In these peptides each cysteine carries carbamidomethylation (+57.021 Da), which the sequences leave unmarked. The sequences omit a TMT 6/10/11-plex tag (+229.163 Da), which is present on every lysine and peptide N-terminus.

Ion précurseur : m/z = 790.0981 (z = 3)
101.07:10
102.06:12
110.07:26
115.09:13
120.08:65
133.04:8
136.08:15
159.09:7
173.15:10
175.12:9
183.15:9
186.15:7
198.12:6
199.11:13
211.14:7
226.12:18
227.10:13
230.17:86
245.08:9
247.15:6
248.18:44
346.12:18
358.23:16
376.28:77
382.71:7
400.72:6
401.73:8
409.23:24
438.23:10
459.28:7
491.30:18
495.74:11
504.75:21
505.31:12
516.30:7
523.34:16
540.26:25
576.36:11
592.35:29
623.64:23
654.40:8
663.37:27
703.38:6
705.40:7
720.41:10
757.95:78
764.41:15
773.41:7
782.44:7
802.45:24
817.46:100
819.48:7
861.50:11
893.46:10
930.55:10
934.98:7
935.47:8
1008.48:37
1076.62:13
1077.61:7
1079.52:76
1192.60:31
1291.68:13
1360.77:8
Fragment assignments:
immonium Q 101.07
immonium E 102.06
immonium F 120.08
int(LP-CO) 183.15
int(PQ-CO) 198.12
int(LP) 211.14
int(PQ) 226.12
tag ion 230.17
int(ED) 245.08
int(VF) 247.15
int(TED) 346.12
y1 376.28
y5-NH3(2+) 400.72
y5(2+) 409.23
b2 459.28
y2 491.30
b3 516.30
y3 592.35
b4 663.37
y4-NH3 703.38
y4 720.41
b5 764.41
y5 817.46
b6 893.46
y6 930.55
b7 1008.48
y7 1077.61
b8 1079.52
b9 1192.60
b10 1291.68
Interpretation: TQGFTEDAIVFLPQTDK
Reliability: 99%
Also possible: -
PTMs: only the fixed ones
Formula: C102[13C]8H172N22[15N]2O33
Theoretical neutral mass: 2367.2728 Da
Precursor error: -0.1 ppm
Share of listed intensity explained: 60%
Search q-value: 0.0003

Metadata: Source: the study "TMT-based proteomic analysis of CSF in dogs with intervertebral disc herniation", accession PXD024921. This one is from Canis lupus familiaris. The sample: material: cerebrospinal fluid; multiplexed groups: intervertebral disc herniation and healthy control, with pooled internal standard. Digestion was done with trypsin. Source instrument: Q Exactive Plus.